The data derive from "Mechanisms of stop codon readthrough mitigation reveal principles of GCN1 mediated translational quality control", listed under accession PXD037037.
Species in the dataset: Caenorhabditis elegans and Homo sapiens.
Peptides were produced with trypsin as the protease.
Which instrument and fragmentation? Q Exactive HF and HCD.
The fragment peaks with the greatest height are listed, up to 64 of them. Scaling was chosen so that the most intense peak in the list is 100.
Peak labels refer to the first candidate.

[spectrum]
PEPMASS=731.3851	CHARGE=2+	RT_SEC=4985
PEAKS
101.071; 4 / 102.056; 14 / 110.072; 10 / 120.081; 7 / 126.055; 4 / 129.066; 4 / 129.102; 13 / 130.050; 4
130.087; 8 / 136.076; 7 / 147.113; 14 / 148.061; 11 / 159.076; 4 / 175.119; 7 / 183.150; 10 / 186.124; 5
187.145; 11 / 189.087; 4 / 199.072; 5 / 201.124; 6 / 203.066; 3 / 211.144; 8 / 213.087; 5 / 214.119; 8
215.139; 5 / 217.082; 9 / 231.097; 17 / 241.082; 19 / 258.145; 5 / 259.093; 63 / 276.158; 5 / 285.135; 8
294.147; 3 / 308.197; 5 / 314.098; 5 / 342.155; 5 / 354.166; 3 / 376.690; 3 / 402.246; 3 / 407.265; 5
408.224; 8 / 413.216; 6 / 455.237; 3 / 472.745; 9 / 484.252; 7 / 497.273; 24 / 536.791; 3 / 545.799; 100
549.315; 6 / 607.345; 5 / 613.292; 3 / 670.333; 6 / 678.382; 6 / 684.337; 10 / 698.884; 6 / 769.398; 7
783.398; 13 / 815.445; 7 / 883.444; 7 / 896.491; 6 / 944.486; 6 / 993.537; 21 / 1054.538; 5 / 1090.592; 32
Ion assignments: 147.11 -> y(1), 276.16 -> y(2), 413.22 -> y(3), 484.25 -> y(4), 613.29 -> y(5), 684.34 -> y(6), 783.40 -> y(7), 896.49 -> y(8), 993.54 -> y(9), 497.27 -> y(9)++, 1090.59 -> y(10), 545.80 -> y(10)++, 259.09 -> b(2), 129.10 -> y(1)-H2O, 130.09 -> y(1)-NH3, 258.15 -> y(2)-H2O, 536.79 -> y(10)-H2O++, 241.08 -> b(2)-H2O, 354.17 -> b(3)-H2O, 102.06 -> a(1), 231.10 -> a(2), 183.15 -> internal-IP-CO, 211.14 -> internal-IP, 308.20 -> internal-IPP, 407.27 -> internal-PPLV, 607.35 -> internal-PPLVAE, 110.07 -> immonium H
Proposed peptide: EEIPPLVAEAHEK, high
Elemental formula: C65H104N16O22; Calculated mass: 1460.7511 Da; Mass error: +3.1 ppm; Explained intensity: 66%; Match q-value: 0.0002; From protein: SWI/SNF complex subunit SMARCC2 (swsn-1, H8ESF3); Protein's organism: Caenorhabditis elegans; Neutral mass: 1460.756 Da